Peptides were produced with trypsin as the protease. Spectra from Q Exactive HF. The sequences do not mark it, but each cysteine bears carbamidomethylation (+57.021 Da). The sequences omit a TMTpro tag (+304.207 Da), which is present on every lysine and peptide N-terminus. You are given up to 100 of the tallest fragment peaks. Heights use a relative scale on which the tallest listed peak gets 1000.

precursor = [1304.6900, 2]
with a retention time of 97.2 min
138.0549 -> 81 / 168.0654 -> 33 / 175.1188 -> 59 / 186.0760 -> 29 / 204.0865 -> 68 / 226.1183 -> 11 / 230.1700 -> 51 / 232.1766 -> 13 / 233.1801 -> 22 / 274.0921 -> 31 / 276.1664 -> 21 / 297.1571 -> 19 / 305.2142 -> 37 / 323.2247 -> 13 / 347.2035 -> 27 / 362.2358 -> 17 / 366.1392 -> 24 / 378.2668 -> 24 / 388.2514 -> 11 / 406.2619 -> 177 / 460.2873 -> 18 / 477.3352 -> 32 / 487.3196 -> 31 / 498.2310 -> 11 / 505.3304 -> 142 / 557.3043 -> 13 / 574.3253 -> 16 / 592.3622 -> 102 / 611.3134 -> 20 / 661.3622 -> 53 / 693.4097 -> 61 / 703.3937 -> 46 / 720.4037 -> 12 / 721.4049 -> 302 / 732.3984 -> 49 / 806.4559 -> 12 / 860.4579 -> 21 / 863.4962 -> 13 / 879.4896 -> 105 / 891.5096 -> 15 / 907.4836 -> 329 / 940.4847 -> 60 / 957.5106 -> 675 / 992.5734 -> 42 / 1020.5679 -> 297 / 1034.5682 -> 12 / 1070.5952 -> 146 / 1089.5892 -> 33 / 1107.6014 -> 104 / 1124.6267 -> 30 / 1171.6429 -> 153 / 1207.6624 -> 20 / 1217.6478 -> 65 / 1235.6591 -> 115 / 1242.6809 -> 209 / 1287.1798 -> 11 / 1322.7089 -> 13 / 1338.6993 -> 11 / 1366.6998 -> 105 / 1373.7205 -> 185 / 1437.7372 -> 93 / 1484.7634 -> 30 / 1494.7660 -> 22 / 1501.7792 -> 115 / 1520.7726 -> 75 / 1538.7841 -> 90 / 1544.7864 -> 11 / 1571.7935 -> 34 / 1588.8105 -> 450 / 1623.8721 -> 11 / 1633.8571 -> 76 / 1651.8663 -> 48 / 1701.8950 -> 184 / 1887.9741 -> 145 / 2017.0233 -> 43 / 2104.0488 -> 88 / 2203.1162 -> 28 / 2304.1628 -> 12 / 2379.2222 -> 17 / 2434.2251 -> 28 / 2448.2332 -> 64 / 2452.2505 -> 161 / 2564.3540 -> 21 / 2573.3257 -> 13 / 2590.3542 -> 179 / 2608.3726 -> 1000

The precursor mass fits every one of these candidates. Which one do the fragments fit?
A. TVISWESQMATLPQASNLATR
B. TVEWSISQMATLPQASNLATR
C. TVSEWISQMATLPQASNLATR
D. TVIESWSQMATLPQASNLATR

Candidate C. The b and y ion matches total 28 for A, 29 for B, 32 for C and 27 for D.

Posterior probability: 0.99
Peak assignments: 2608.3726 [precursor] | 957.5106 [y9] | 1588.8105 [y15] | 907.4836 [b5] | 721.4049 [b4] | 1020.5679 [b6] | 1242.6809 [y12] | 1373.7205 [y13] | 1701.8950 [y16] | 406.2619 [b1] | 1171.6429 [y11] | 1070.5952 [y10] | 1887.9741 [y17] | 505.3304 [b2] | 1501.7792 [y14] | 1235.6591 [b8] | 879.4896 [a5] | 1366.6998 [b9] | 1107.6014 [b7] | 592.3622 [b3] | 1437.7372 [b10] | 1538.7841 [b11] | 2104.0488 [y19] | 1633.8571 [b12-18] | 1520.7726 [b11-18] | 1217.6478 [b8-18] | 693.4097 [a4] | 940.4847 [y9-17] | 175.1188 [y1] | 661.3622 [y6] | 732.3984 [y7] | 1651.8663 [b12] | 703.3937 [b4-18] | 2017.0233 [y18] | 992.5734 [a6] | 305.2142 [whole tag] | 1571.7935 [y15-17] | 1089.5892 [b7-18] | 477.3352 [a2] | 487.3196 [b2-18] | 1484.7634 [y14-17] | 2203.1162 [y20] | 347.2035 [y3] | 378.2668 [a1] | 860.4579 [y8] | 276.1664 [y2] | 611.3134 [int PQASNL] | 1207.6624 [a8] | 297.1571 [int PQA] | 460.2873 [y4] | 574.3253 [y5] | 557.3043 [y5-17] | 1338.6993 [a9] | 226.1183 [int PQ] | 498.2310 [int PQASN] | 1623.8721 [a12]